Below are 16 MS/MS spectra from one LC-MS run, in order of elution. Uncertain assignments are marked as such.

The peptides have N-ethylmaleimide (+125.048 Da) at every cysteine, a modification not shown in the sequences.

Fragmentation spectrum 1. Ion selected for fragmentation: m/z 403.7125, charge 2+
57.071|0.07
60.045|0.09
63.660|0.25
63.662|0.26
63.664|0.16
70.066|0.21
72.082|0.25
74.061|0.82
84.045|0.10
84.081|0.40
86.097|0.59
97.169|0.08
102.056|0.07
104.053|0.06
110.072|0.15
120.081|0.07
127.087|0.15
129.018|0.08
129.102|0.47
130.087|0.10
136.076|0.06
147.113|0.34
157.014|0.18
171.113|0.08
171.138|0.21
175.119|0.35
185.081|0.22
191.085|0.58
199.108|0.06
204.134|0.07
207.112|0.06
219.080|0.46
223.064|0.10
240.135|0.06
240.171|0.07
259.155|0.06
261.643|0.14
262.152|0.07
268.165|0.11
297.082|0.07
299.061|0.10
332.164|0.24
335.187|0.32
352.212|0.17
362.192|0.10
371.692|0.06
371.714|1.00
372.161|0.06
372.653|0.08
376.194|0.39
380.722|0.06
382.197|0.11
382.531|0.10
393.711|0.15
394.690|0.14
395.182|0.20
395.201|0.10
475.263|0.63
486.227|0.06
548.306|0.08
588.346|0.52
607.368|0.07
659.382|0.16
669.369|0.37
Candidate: M(+15.99)ALVNSR 0.99
Fragment matches:
60.05 immonium S
72.08 immonium V
86.10 immonium L/I
104.05 immonium M
175.12 y1
191.09 a2
219.08 b2
262.15 y2
268.17 b3-CH4SO
332.16 b3
371.71 prec-CH4SO²⁺
376.19 y3
395.20 prec-NH3²⁺
475.26 y4
588.35 y5
659.38 y6

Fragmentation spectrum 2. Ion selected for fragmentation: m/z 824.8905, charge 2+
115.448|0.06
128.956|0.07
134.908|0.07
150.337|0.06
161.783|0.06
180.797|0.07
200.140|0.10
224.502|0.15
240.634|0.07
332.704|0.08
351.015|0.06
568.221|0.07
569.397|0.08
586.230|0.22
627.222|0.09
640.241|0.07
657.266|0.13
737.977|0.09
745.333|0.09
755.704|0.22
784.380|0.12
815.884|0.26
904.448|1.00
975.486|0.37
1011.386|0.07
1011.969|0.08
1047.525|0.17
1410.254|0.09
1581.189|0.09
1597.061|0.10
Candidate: QVNNM(+15.99)AAPSGTASTQR 0.60
Fragment matches:
200.14 a2
586.23 b5-NH3
657.27 b6-NH3
745.33 b7
815.88 prec-H2O²⁺
904.45 y9
975.49 y10

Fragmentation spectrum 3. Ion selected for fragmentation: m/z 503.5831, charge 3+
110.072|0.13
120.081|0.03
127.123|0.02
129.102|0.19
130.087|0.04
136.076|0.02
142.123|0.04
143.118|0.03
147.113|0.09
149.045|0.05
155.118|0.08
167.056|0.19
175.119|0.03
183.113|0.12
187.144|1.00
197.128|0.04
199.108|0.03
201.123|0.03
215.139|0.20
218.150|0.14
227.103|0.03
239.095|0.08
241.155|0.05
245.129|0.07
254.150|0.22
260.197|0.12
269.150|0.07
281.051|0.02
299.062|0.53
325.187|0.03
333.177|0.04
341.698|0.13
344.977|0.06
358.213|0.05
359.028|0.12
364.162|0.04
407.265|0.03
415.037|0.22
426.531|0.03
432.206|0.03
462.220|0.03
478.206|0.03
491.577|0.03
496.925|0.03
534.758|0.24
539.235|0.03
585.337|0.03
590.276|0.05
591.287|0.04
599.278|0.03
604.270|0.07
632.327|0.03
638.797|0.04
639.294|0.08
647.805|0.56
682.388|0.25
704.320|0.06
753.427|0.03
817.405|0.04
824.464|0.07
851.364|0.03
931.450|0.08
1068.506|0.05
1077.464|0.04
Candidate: TIPEHNLNQEDAK 0.99
Fragment matches:
110.07 immonium H
129.10 y1-H2O
130.09 y1-NH3
147.11 y1
187.14 a2
197.13 b2-H2O
199.11 PE-CO internal
201.12 y2-NH3
215.14 b2
218.15 y2
227.10 PE internal
333.18 y3
364.16 PEH internal
432.21 y11³⁺
462.22 y4
478.21 PEHN internal
534.76 y9²⁺
590.28 y5
591.29 PEHNL internal
599.28 y10²⁺
638.80 y11-H2O²⁺
639.29 y11-NH3²⁺
647.81 y11²⁺
704.32 y6
817.41 y7
931.45 y8
1068.51 y9

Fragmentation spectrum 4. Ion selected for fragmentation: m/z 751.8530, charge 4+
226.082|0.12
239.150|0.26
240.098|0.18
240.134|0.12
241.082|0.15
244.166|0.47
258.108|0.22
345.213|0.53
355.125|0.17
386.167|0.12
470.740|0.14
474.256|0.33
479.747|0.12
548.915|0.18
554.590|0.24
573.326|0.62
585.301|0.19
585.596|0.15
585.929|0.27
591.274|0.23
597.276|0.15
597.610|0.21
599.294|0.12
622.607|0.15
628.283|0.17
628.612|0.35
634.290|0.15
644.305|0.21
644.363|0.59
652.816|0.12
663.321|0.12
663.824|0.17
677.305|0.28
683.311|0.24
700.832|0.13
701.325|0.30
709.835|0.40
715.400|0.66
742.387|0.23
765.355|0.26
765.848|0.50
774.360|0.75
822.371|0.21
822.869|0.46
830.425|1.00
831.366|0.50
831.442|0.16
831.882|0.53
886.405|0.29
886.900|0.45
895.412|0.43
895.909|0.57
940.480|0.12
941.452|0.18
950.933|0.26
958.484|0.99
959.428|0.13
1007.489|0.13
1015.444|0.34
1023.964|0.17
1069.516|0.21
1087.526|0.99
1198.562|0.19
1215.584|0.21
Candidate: QKAQEPTSHPAENENQQEQDAAVETPK 0.99
Fragment matches:
239.15 b2-H2O
240.10 QE-H2O internal
240.13 b2-NH3
244.17 y2
258.11 QE internal
345.21 y3
386.17 QQE internal
470.74 y9-H2O²⁺
474.26 y4
479.75 y9²⁺
554.59 b15³⁺
573.33 y5
585.30 b5
597.28 b16³⁺
597.61 b16³⁺ isotope
599.29 y11-H2O²⁺
644.31 b12-NH3²⁺
644.36 y6
652.82 b12²⁺
663.32 y12-H2O²⁺
663.82 y12-H2O²⁺ isotope
700.83 b13-H2O²⁺
701.33 b13-NH3²⁺
709.84 b13²⁺
715.40 y7
765.36 b14-H2O²⁺
765.85 b14-NH3²⁺
774.36 b14²⁺
822.37 b15-H2O²⁺
822.87 b15-NH3²⁺
830.43 y8
886.41 b16-H2O²⁺
886.90 b16-NH3²⁺
895.41 b16²⁺
895.91 b16²⁺ isotope
940.48 y9-H2O
941.45 y9-NH3
950.93 y17²⁺
958.48 y9
1007.49 b9
1015.44 b18-NH3²⁺
1023.96 b18²⁺
1069.52 y10-H2O
1087.53 y10
1198.56 y11-NH3
1215.58 y11

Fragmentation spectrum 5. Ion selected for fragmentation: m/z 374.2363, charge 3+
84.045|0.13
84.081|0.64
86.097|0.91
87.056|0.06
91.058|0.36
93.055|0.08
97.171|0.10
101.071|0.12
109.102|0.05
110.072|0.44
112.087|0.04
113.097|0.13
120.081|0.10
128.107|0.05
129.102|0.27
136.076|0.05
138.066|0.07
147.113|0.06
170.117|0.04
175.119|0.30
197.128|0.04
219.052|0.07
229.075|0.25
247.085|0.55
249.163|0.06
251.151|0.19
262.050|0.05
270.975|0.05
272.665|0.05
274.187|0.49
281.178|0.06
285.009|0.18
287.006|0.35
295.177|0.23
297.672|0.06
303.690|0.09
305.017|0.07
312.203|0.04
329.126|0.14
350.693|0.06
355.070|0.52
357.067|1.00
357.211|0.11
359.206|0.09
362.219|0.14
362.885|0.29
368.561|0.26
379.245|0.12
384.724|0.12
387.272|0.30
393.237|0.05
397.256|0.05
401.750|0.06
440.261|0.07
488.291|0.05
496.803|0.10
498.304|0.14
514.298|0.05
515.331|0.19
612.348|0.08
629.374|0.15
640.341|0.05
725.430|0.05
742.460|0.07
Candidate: KLHLNQLVR 0.99
Fragment matches:
84.05 immonium Q-NH3
84.08 immonium K-NH3
86.10 immonium L/I
87.06 immonium N
101.07 immonium Q
110.07 immonium H
112.09 immonium R-NH3
175.12 y1
274.19 y2
295.18 b5-NH3²⁺
303.69 b5²⁺
359.21 b6-NH3²⁺
362.22 b3-NH3
368.56 prec-NH3³⁺
379.25 b3
387.27 y3
440.26 y7²⁺
488.29 y8-NH3²⁺
496.80 y8²⁺
498.30 y4-NH3
515.33 y4
612.35 y5-NH3
629.37 y5
725.43 y6-NH3
742.46 y6

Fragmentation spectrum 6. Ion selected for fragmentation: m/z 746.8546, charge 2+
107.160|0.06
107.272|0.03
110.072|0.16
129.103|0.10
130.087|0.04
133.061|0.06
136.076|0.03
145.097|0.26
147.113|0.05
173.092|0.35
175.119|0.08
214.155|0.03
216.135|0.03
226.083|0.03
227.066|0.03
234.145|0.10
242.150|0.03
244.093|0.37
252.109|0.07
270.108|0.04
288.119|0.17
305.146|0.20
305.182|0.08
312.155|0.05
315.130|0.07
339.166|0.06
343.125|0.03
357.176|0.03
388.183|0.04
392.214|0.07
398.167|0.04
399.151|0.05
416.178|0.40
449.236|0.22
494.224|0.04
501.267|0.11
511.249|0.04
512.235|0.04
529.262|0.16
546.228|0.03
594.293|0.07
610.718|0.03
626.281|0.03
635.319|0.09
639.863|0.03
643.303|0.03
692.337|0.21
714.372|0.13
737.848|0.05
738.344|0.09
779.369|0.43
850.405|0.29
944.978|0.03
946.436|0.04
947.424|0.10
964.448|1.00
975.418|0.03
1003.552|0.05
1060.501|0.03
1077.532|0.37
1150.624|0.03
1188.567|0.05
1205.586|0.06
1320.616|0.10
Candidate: TADQINASGWGSASK 0.99
Fragment matches:
129.10 y1-H2O
130.09 y1-NH3
145.10 a2
147.11 y1
173.09 b2
214.16 QI-CO internal
216.14 y2-H2O
234.15 y2
242.15 QI internal
244.09 DQ internal
270.11 b3-H2O
288.12 b3
305.18 y3
315.13 ADQ internal
357.18 DQI internal
388.18 a4
392.21 y4
398.17 b4-H2O
399.15 b4-NH3
416.18 b4
449.24 y5
501.27 a5
511.25 b5-H2O
512.24 b5-NH3
529.26 b5
594.29 y12-H2O²⁺
626.28 b6-NH3
635.32 y6
643.30 b6
692.34 y7
737.85 prec-H2O²⁺
738.34 prec-NH3²⁺
779.37 y8
850.41 y9
946.44 y10-H2O
947.42 y10-NH3
964.45 y10
1060.50 y11-NH3
1077.53 y11
1188.57 y12-NH3
1205.59 y12
1320.62 y13

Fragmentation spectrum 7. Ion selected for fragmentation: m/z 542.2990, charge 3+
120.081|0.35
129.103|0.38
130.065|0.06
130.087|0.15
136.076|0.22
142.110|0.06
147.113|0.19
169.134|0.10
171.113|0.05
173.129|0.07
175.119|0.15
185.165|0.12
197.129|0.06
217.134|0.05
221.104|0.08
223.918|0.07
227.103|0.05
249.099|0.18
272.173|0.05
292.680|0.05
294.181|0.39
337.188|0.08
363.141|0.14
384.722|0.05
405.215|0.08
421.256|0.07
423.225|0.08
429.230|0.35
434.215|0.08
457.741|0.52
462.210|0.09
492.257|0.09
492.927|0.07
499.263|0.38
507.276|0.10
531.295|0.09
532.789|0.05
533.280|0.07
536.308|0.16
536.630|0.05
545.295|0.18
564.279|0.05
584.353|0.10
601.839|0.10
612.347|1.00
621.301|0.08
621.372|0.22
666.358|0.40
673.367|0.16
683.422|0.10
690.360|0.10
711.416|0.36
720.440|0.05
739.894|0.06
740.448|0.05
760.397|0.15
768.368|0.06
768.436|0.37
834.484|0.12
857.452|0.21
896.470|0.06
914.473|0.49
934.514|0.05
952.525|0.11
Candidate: NRVELVGPSHIEFK 0.99
Fragment matches:
120.08 immonium F
129.10 y1-H2O
130.09 y1-NH3
147.11 y1
294.18 y2
337.19 y5²⁺
384.72 b7²⁺
405.22 y3-H2O
423.23 y3
429.23 y7²⁺
457.74 y8²⁺
499.26 b4
507.28 y9²⁺
536.31 y4
545.30 b10²⁺
564.28 PSHIE internal
584.35 a5
601.84 b11²⁺
612.35 b5
666.36 b12²⁺
673.37 y5
683.42 a6
711.42 b6
739.89 b13²⁺
760.40 y6
768.44 b7
857.45 y7
896.47 y8-H2O
914.47 y8
934.51 b9-H2O
952.53 b9

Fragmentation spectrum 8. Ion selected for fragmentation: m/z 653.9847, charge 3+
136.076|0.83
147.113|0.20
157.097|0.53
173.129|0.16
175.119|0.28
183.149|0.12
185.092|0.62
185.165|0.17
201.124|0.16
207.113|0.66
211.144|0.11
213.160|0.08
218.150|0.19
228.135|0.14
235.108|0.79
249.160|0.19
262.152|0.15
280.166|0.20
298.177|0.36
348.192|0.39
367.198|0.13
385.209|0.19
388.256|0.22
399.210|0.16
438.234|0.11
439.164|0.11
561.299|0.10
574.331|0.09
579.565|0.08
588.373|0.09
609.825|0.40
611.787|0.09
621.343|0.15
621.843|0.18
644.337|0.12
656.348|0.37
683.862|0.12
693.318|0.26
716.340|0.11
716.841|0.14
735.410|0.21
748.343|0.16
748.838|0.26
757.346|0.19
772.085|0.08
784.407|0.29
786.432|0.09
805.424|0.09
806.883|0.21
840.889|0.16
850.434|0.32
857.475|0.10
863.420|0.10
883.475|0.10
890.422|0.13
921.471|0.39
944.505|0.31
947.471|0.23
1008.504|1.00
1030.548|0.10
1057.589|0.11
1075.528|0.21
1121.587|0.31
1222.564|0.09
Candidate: AYLVQYM(+15.99)QYQGSLHSR 0.99
Fragment matches:
136.08 immonium Y
175.12 y1
207.11 a2
235.11 b2
262.15 y2
348.19 b3
399.21 y3
439.16 QYM(+15.99) internal
611.79 y10²⁺
656.35 y6
693.32 y11²⁺
748.34 y12-H2O²⁺
748.84 y12-NH3²⁺
757.35 y12²⁺
784.41 y7
806.88 y13²⁺
840.89 b14-H2O²⁺
863.42 y14²⁺
947.47 y8
1075.53 y9
1222.56 y10
Probable second peptide in the scan: SPLSADM(+15.99)SLGLAK (2+), giving y1 147.11, b2 185.09, y2 218.15, b3 298.18, b4 385.21, y4 388.26, y6 588.37, y7 735.41, y8 850.43, y9 921.47, y10 1008.50, y11 1121.59

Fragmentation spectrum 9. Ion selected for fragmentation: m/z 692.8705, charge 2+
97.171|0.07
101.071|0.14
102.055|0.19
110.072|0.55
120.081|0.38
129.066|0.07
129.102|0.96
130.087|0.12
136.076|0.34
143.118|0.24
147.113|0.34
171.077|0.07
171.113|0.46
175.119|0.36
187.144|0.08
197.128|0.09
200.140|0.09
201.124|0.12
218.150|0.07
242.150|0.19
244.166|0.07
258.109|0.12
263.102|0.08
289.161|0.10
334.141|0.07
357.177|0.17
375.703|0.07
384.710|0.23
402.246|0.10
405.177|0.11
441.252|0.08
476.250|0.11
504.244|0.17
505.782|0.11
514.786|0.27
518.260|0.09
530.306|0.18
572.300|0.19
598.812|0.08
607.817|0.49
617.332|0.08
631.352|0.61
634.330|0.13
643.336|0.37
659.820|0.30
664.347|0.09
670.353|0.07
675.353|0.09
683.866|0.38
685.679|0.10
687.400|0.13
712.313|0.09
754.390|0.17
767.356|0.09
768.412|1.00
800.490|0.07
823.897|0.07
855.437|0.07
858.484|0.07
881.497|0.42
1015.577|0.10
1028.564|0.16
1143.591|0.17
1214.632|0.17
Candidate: VAADFLHTQLNR 0.99
Fragment matches:
101.07 immonium Q
110.07 immonium H
120.08 immonium F
143.12 a2
171.11 b2
175.12 y1
242.15 b3
258.11 AAD internal
263.10 DF internal
289.16 y2
334.14 ADF internal
357.18 b4
375.70 y6-H2O²⁺
384.71 y6²⁺
402.25 y3
405.18 AADF internal
441.25 y7²⁺
476.25 a5
504.24 b5
505.78 y8-H2O²⁺
514.79 y8²⁺
530.31 y4
572.30 y9²⁺
598.81 y10-H2O²⁺
607.82 y10²⁺
617.33 b6
631.35 y5
634.33 y11-H2O²⁺
643.34 y11²⁺
683.87 prec-H2O²⁺
754.39 b7
768.41 y6
855.44 b8
881.50 y7
1028.56 y8
1143.59 y9
1214.63 y10

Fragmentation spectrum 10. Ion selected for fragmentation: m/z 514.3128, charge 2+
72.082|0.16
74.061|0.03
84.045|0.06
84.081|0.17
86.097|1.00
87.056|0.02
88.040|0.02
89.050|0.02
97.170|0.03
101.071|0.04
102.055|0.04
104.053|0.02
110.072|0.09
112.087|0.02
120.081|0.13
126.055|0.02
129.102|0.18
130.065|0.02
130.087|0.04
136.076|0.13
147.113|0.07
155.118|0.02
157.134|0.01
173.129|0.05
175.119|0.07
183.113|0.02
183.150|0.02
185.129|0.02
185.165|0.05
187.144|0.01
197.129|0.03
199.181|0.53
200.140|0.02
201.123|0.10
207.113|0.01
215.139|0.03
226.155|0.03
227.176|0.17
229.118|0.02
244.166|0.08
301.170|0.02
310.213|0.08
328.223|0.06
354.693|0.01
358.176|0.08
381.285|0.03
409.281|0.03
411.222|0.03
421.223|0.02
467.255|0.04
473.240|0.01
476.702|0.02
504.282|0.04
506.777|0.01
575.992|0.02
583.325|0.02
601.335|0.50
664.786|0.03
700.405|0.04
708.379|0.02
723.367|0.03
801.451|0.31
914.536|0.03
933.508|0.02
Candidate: IITVPPYPK 0.99
Fragment matches:
72.08 immonium V
74.06 immonium T
84.08 immonium K-NH3
86.10 immonium L/I
129.10 y1-H2O
130.09 y1-NH3
136.08 immonium Y
147.11 y1
173.13 TV-CO internal
183.11 TV-H2O internal
187.14 IT-CO internal
197.13 VP internal
199.18 a2
201.12 TV internal
215.14 IT internal
226.16 y2-H2O
227.18 b2
244.17 y2
301.17 y5²⁺
310.21 b3-H2O
328.22 b3
358.18 PPY internal
409.28 b4-H2O
504.28 y4
601.34 y5
700.41 y6
801.45 y7
914.54 y8

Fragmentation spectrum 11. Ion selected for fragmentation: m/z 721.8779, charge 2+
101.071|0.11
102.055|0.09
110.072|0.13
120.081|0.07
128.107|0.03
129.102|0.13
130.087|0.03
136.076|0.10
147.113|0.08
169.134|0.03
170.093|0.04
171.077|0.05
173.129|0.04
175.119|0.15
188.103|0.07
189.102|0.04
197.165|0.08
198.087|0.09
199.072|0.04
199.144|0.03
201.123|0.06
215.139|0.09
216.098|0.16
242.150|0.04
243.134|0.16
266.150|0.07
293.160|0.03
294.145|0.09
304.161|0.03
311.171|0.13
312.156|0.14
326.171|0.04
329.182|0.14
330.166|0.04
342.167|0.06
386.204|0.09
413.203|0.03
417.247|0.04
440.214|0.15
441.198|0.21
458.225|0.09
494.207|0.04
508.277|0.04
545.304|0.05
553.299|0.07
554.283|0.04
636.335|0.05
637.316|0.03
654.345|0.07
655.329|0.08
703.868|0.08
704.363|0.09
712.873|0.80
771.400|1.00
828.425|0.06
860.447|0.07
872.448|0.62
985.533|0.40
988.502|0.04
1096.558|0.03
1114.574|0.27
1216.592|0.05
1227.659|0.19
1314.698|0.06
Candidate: QSLELTPEQLER 0.99
Fragment matches:
101.07 a1
102.06 immonium E
173.13 SL-CO internal
175.12 y1
188.10 a2
198.09 b2-H2O
199.07 b2-NH3
201.12 SL internal
215.14 LT internal
216.10 b2
242.15 QL internal
243.13 LE internal
304.16 y2
311.17 b3-H2O
312.16 b3-NH3
329.18 b3
330.17 SLE internal
386.20 y6²⁺
417.25 y3
440.21 b4-H2O
441.20 b4-NH3
458.23 b4
545.30 y4
553.30 b5-H2O
554.28 b5-NH3
654.35 b6-H2O
655.33 b6-NH3
712.87 prec-H2O²⁺
771.40 y6
872.45 y7
985.53 y8
1096.56 y9-H2O
1114.57 y9
1227.66 y10
1314.70 y11

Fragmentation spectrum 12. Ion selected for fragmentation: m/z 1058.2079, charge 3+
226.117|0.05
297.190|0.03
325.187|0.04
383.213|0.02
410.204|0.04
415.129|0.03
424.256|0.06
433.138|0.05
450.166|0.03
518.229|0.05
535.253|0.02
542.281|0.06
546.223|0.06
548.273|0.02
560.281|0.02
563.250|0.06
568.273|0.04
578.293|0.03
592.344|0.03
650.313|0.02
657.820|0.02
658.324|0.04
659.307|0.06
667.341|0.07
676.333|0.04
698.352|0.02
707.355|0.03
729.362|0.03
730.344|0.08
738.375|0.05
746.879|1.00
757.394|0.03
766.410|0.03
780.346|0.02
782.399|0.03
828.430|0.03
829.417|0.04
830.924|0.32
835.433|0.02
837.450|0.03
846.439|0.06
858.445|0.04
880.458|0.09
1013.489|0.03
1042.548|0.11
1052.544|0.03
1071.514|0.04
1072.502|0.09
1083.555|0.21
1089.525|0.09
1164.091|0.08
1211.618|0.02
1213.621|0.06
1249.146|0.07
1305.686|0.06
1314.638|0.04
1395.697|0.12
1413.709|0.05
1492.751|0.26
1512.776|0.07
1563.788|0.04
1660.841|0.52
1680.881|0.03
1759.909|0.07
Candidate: QSSM(+15.99)ILAVNEPAGVVPAPPSQPQTSSTVHAR 0.99
Fragment matches:
226.12 QP internal
325.19 PAGV internal
383.21 y3
410.20 PPSQ internal
424.26 PAGVV internal
433.14 b4-NH3
450.17 b4
535.25 a5
542.28 y10²⁺
546.22 b5-NH3
563.25 b5
578.29 PAPPSQ internal
658.32 b6-H2O
659.31 b6-NH3
676.33 b6
698.35 y13²⁺
729.36 b7-H2O
730.34 b7-NH3
746.88 y14²⁺
757.39 y7
782.40 y15²⁺
828.43 b8-H2O
829.42 b8-NH3
830.92 y16²⁺
846.44 b8
858.45 y8
880.46 y17²⁺
1042.55 y21²⁺
1071.51 b10-H2O
1072.50 b10-NH3
1083.56 y10
1089.53 b10
1164.09 y23²⁺
1211.62 y11
1213.62 y24²⁺
1249.15 y25²⁺
1305.69 y26²⁺
1314.64 b13
1395.70 y13
1413.71 b14
1492.75 y14
1512.78 b15
1563.79 y15
1660.84 y16
1759.91 y17

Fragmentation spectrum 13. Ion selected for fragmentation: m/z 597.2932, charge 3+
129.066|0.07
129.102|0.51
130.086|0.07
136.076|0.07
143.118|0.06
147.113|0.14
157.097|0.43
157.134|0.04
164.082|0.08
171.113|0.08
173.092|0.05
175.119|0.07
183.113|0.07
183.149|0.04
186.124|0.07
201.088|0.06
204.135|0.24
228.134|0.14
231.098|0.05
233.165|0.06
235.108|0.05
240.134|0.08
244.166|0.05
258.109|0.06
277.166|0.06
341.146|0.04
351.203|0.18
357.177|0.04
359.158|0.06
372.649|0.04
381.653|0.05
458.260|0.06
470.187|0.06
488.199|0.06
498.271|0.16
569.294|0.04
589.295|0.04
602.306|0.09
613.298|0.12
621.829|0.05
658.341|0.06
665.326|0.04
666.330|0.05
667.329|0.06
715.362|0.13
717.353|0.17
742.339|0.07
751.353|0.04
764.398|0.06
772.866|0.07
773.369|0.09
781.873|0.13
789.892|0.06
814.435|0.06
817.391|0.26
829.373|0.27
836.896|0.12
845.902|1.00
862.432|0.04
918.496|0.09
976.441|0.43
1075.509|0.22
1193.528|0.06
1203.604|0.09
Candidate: VGAETEKVFSEDFFGK 0.99
Fragment matches:
129.07 GA internal
129.10 a2
130.09 y1-NH3
147.11 y1
157.10 b2
173.09 AE-CO internal
186.12 y2-H2O
201.09 AE internal
204.14 y2
228.13 b3
231.10 ET internal
235.11 FS internal
258.11 GAE internal
351.20 y3
357.18 b4
359.16 GAET internal
458.26 TEKV internal
498.27 y4
589.30 b11²⁺
602.31 y10²⁺
613.30 y5
715.36 b7
717.35 y12²⁺
742.34 y6
772.87 y13-H2O²⁺
773.37 y13-H2O²⁺ isotope
781.87 y13²⁺
814.44 b8
817.39 y14²⁺
829.37 y7
836.90 y15-H2O²⁺
845.90 y15²⁺
976.44 y8
1075.51 y9
1203.60 y10

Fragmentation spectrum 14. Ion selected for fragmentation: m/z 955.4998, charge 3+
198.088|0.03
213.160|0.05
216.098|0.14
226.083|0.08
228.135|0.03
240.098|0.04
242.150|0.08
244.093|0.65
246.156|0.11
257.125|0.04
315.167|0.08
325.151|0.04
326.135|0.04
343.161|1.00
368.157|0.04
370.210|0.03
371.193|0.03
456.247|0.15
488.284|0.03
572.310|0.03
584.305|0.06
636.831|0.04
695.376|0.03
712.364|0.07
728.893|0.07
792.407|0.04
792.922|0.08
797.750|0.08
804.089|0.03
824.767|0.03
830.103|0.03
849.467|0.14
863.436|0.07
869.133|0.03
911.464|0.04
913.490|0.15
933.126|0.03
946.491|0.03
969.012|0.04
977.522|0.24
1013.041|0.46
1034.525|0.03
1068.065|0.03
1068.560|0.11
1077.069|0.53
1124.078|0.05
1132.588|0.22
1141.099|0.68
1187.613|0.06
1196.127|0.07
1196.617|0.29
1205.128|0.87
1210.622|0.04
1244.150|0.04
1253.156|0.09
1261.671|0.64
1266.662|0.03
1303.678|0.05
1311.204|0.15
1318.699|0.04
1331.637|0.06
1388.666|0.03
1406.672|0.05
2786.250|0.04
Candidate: NEVIQQQAQQLQALELQREELEAR 0.99
Fragment matches:
213.16 VI internal
216.10 a2
226.08 b2-H2O
242.15 IQ internal
244.09 b2
246.16 y2
257.13 QQ internal
315.17 a3
325.15 b3-H2O
326.14 b3-NH3
343.16 b3
370.21 IQQ internal
371.19 ELQ internal
456.25 b4
488.28 y4
572.31 y9²⁺
584.31 b5
636.83 y10²⁺
712.36 b6
728.89 y12²⁺
792.92 y13²⁺
849.47 y14²⁺
911.46 b8
913.49 y15²⁺
969.01 y16-NH3²⁺
977.52 y16²⁺
1013.04 y17²⁺
1068.07 y18-H2O²⁺
1068.56 y18-NH3²⁺
1077.07 y18²⁺
1132.59 y19-NH3²⁺
1141.10 y19²⁺
1196.13 y20-H2O²⁺
1196.62 y20-NH3²⁺
1205.13 y20²⁺
1253.16 y21-NH3²⁺
1261.67 y21²⁺
1311.20 y22²⁺

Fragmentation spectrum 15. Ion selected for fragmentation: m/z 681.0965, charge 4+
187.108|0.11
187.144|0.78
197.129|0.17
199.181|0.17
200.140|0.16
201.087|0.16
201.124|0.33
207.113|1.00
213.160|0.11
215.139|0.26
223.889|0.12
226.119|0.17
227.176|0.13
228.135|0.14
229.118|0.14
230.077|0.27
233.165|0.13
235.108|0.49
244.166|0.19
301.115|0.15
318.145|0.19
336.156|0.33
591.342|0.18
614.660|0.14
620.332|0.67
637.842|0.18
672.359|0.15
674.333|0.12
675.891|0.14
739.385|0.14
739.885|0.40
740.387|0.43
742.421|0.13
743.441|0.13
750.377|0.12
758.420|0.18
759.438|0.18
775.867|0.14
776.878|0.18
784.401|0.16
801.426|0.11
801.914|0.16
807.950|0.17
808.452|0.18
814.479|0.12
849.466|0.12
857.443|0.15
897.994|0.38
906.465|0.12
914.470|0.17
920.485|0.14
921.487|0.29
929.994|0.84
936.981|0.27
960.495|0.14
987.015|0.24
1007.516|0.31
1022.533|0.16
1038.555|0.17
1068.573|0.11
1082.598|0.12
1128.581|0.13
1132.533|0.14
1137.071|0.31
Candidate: AYTIDNANPM(+15.99)VLNHLANHFFFKK 0.90
Fragment matches:
207.11 a2
235.11 b2
301.12 DNA internal
318.15 b3-H2O
336.16 b3
620.33 y15³⁺
758.42 y12²⁺
807.95 y13²⁺
808.45 y13²⁺ isotope
897.99 y15-CH4SO²⁺
921.49 y15-NH3²⁺
929.99 y15²⁺
987.02 y16²⁺
1022.53 y17²⁺
1038.56 y8
1137.07 y19²⁺

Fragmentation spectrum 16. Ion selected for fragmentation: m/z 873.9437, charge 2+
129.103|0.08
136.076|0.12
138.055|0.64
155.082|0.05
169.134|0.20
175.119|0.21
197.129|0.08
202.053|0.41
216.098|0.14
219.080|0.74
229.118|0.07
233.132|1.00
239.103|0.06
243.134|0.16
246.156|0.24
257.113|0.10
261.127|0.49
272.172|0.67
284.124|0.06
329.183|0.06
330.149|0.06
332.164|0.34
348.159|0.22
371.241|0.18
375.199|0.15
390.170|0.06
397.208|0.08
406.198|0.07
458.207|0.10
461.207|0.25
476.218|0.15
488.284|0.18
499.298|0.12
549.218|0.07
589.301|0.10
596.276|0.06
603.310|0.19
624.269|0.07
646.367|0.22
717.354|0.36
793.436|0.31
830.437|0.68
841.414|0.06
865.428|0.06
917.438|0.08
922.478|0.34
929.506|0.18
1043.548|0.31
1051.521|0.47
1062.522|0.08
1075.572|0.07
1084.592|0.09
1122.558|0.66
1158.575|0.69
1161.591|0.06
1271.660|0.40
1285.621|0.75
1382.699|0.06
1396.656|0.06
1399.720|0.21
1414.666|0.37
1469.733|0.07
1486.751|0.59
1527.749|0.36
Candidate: M(+15.99)ISQLDNVLNDLEAR 0.90
Fragment matches:
175.12 y1
197.13 b2-CH4SO
216.10 SQ internal
229.12 LD internal
233.13 a2
243.13 LE internal
246.16 y2
261.13 b2
329.18 ISQ internal
330.15 b3-H2O
348.16 b3
375.20 y3
458.21 b4-H2O
476.22 b4
488.28 y4
589.30 b5
603.31 y5
717.35 y6
830.44 y7
865.43 prec-NH3²⁺
917.44 b8
929.51 y8
1043.55 y9
1158.58 y10
1271.66 y11
1382.70 y12-NH3
1399.72 y12
1469.73 y13-NH3
1486.75 y13
Probable second peptide in the scan: AM(+15.99)LEYAEEFFQVPR (2+), giving b2 219.08, y2 272.17, b3 332.16, y3 371.24, b4 461.21, y4 499.30, b5 624.27, y5 646.37, y6 793.44, y7 922.48, y8 1051.52, y9 1122.56, y10 1285.62, y11 1414.67, y12 1527.75

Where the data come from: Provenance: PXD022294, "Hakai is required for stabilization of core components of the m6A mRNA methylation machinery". Material from Drosophila melanogaster was analysed. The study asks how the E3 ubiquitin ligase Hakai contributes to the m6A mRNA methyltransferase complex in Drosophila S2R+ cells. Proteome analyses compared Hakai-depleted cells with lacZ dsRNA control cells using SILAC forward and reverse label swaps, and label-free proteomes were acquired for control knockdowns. Enzyme: trypsin. Precursors were fragmented using HCD; instrument: Q Exactive Plus.